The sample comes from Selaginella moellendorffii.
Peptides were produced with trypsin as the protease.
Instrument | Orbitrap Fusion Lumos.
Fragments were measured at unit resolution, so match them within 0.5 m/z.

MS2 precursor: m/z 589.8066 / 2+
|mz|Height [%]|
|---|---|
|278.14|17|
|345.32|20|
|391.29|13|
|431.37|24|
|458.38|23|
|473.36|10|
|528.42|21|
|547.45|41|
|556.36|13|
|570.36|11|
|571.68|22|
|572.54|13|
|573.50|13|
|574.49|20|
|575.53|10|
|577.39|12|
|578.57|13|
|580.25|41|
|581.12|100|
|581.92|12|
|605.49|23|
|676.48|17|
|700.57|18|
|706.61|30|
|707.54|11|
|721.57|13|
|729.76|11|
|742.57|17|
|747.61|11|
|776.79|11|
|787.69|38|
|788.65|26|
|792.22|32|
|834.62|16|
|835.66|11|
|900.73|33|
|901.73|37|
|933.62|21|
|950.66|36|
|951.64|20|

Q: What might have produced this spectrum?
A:
#1 LDDETFLVAR, very high

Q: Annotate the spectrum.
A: 345.32 y3+; 458.38 y4+; 473.36 b4+; 556.36 b5-H2O+; 574.49 b5+; 581.12 p-H2O++; 605.49 y5+; 706.61 y6+; 707.54 y6+ isotope; 721.57 b6+; 834.62 b7+; 835.66 y7+; 933.62 b8+; 950.66 y8+; 951.64 y8+ isotope

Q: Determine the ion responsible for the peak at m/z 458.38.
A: That peak, m/z 458.38, is y4+: the last 4 residues (LVAR), charge 1+.

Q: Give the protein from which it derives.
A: Eukaryotic translation initiation factor 3 subunit D (SELMODRAFT_125074, D8SU76), residues 288 to 297; it is shared, with other genes numbering 2.